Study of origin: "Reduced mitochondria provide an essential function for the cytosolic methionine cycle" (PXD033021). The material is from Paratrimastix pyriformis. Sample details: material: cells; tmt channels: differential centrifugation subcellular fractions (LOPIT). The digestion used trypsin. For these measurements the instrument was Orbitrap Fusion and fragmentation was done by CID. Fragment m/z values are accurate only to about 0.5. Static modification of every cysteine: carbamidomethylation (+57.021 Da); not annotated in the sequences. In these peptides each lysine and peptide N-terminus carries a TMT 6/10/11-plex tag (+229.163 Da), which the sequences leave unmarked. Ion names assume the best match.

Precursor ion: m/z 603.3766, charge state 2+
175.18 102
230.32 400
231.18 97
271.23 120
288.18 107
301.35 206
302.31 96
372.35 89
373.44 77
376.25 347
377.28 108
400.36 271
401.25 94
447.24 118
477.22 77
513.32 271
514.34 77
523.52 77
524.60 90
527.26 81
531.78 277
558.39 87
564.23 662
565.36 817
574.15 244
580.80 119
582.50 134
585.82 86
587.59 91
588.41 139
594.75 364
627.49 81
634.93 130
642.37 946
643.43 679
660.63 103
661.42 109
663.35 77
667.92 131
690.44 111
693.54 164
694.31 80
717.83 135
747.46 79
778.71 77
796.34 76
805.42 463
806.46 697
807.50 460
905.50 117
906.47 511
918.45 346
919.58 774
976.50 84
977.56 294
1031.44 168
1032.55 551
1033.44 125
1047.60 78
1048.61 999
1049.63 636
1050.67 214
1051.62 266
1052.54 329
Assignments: 175.18 y1 +R, 288.18 y2 +L, 401.25 y3 +I, 564.23 y4 +Y, 806.46 y6 +LE, 905.50 y7 +V, 400.36 b2 +AV, 513.32 b3 +L, 642.37 b4 +E, 805.42 b5 +Y, 918.45 b6 +I, 271.23 y2-NH3, 372.35 a2, 594.75 parent-H2O++, 514.34 b3 M+1, 807.50 y6 M+1
Peptide call: AVLEYILR
Match confidence: confident
Next best: none
Mods: only the fixed ones
Molecular formula: C54[13C]4H97N12[15N]O14
Monoisotopic mass: 1204.7382 Da
Matched intensity: 32%
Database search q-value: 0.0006
Protein's organism: Paratrimastix pyriformis
Observed mass: 1204.739 Da
Residues whose order the peaks leave open: none